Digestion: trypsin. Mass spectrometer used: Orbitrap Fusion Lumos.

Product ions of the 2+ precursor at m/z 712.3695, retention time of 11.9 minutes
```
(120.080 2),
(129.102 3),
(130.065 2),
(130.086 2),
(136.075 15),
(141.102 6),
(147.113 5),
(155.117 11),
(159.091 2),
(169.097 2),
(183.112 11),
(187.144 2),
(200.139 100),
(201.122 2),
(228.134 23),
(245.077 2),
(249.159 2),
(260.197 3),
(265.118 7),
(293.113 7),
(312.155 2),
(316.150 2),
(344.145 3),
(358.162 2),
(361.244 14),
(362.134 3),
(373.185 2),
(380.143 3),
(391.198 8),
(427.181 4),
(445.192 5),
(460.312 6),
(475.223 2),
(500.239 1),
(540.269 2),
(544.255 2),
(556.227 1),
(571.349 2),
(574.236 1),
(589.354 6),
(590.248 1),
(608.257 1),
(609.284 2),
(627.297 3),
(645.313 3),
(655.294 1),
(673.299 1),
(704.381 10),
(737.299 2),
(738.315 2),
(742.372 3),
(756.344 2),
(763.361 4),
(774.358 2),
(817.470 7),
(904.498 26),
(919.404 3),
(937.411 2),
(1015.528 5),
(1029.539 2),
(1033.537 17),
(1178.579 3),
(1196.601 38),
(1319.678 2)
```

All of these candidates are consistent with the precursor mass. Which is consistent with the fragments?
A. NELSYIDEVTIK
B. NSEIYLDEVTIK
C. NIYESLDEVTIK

Result: C, NIYESLDEVTIK. Totals of matched b and y ions: 7 for A, 7 for B and 12 for C.

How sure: 0.99
Ion assignments: y1-H2O (129.10), y1-NH3 (130.09), imm Y (136.08), y1 (147.11), int SL-H2O (183.11), a2 (200.14), int SL (201.12), b2 (228.13), int DE (245.08), y2 (260.20), int YE-CO (265.12), int YE (293.11), int SLD (316.15), int DEV (344.15), int LDE (358.16), y3 (361.24), int YES-H2O (362.13), b3-H2O (373.19), int YES (380.14), b3 (391.20), int ESLD (445.19), y4 (460.31), y5-H2O (571.35), y5 (589.35), b5-NH3 (590.25), y6 (704.38), y7 (817.47), y8 (904.50), y9-H2O (1015.53), y9 (1033.54), y10 (1196.60)